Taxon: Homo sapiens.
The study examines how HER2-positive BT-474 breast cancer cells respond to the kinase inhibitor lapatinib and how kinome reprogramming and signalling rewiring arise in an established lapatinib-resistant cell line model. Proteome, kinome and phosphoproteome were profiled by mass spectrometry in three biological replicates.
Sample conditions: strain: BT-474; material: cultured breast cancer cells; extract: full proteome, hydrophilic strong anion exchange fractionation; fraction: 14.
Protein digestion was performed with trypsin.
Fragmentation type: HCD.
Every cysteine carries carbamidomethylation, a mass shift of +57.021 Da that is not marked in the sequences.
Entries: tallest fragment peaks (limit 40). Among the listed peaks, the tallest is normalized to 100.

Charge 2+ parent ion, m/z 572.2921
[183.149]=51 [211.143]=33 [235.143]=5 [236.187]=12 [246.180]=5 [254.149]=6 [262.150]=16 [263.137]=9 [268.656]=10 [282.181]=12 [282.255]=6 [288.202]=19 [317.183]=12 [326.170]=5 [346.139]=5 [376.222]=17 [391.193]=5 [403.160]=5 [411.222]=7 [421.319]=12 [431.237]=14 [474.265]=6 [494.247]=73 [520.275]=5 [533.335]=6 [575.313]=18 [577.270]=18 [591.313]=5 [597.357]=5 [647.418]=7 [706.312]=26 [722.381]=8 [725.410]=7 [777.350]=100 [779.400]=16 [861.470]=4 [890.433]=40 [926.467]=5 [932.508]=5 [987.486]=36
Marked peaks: 262.150 y_2 +SR, 391.193 y_3 +E, 577.270 y_4 +W, 706.312 y_5 +E, 777.350 y_6 +A, 890.433 y_7 +L, 987.486 y_8 +P, 494.247 y_8(2+), 254.149 b_2 +[+43.0058]-IP, 183.149 PL-CO internal, 211.143 PL internal, 282.181 PLA internal, 403.160 WES internal, 411.222 PLAE internal
Best hit: [+43.0058]-IPLAEWESR (0.99)
Mass error: -2.1 ppm
Matched intensity: 65%
Cleavages seen: 7 of 8
Residues whose order the peaks leave open: S8-R9